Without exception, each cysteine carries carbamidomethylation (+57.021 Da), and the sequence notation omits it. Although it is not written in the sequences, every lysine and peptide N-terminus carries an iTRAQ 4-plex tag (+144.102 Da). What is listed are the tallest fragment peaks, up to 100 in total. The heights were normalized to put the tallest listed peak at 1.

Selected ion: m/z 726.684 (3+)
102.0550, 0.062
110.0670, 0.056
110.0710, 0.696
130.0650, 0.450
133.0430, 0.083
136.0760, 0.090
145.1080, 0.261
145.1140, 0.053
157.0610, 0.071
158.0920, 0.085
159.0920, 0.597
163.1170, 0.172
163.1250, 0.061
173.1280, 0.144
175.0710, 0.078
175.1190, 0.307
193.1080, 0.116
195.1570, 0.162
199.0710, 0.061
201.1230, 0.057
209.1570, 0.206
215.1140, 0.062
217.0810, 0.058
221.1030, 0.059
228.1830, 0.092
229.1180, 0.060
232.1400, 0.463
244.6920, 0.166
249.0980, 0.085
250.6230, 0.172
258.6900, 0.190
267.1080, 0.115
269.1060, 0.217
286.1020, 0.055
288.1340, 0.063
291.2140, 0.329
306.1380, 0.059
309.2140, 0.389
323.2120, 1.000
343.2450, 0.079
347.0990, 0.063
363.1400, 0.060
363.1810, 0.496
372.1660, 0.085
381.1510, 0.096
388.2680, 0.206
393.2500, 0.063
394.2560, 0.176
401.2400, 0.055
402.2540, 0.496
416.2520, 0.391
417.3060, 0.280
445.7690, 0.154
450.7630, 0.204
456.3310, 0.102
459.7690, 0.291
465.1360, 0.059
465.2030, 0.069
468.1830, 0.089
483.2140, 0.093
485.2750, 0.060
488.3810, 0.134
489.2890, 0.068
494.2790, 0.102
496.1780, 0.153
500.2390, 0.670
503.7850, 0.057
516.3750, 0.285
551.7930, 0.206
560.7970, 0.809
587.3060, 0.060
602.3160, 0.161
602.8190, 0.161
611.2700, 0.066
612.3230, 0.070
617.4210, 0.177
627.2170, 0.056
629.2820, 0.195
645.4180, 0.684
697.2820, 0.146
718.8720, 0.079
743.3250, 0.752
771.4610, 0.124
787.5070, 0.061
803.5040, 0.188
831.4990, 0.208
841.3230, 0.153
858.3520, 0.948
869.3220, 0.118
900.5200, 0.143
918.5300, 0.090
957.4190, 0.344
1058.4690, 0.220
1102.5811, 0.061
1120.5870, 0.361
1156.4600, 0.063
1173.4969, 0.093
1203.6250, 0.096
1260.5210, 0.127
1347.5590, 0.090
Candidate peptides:
1) KVEWSSDTVDNEHMGR [very strong]
Mods: only the fixed ones
Calculated monoisotopic mass: 2177.0415 Da
Share of listed intensity explained: 75%
Backbone bonds with an ion: 15 of 15
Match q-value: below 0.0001
Protein: E3 ubiquitin-protein ligase PPP1R11 (Ppp1r11, Q8K1L5)
Observed mass: 2177.030 Da
Fragment assignments:
| m/z | ion |
|---|---|
| 323.2120 | b(3)++ |
| 858.3520 | y(7) |
| 560.7970 | b(7)++ |
| 743.3250 | y(6) |
| 110.0710 | imm. H |
| 645.4180 | b(3) |
| 500.2390 | y(4) |
| 159.0920 | imm. W |
| 363.1810 | y(3) |
| 232.1400 | y(2) |
| 416.2520 | b(4)++ |
| 1120.5870 | b(7) |
| 957.4190 | y(8) |
| 175.1190 | y(1) |
| 459.7690 | b(5)++ |
| 516.3750 | b(2) |
| 417.3060 | b(1) |
| 145.1080 | tag ion |
| 1058.4690 | y(9) |
| 269.1060 | int(HM) |
| 831.4990 | b(4) |
| 209.1570 | b(1)++ |
| 551.7930 | b(7)-H2O++ |
| 450.7630 | b(5)-H2O++ |
| 629.2820 | y(5) |
| 258.6900 | b(2)++ |
| 803.5040 | a(4) |
| 617.4210 | a(3) |
| 250.6230 | y(4)++ |
| 602.8190 | b(8)-H2O++ M+1 |
| 602.3160 | b(8)-H2O++ |
| 496.1780 | int(DNEH) |
| 841.3230 | y(7)-NH3 |
| 173.1280 | int(TV-CO) |
| 900.5200 | b(5)-H2O |
| 488.3810 | a(2) |
| 1260.5210 | y(11) |
| 267.1080 | int(EH) |
| 494.2790 | b(6)-H2O++ |
| 381.1510 | int(NEH) |
| 1203.6250 | b(8)-H2O |
| 483.2140 | y(4)-NH3 |
| 1173.4969 | y(10) |
| 1347.5590 | y(12) |
| 918.5300 | b(5) |
| 249.0980 | int(EH-H2O) |
| 372.1660 | y(6)++ |
| 158.0920 | y(1)-NH3 |
| 175.0710 | int(SS) |
| 157.0610 | int(SS-H2O) |
| 611.2700 | y(5)-H2O |
| 1156.4600 | y(10)-NH3 |
| 215.1140 | y(2)-NH3 |
| 102.0550 | imm. E |
| 1102.5811 | b(7)-H2O |
| 199.0710 | int(DT-H2O) |
| 229.1180 | int(VE) |
| 363.1400 | int(NEH-H2O) |
| 306.1380 | y(5)-H2O++ |
| 217.0810 | int(DT) |
| 201.1230 | int(TV) |

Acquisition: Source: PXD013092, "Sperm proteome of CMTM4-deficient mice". The sample derives from Mus musculus. The sample: material: sperm; itraq mix: Cmtm4 knockout and wild type. The protease here was trypsin. The peptides were measured on Q Exactive.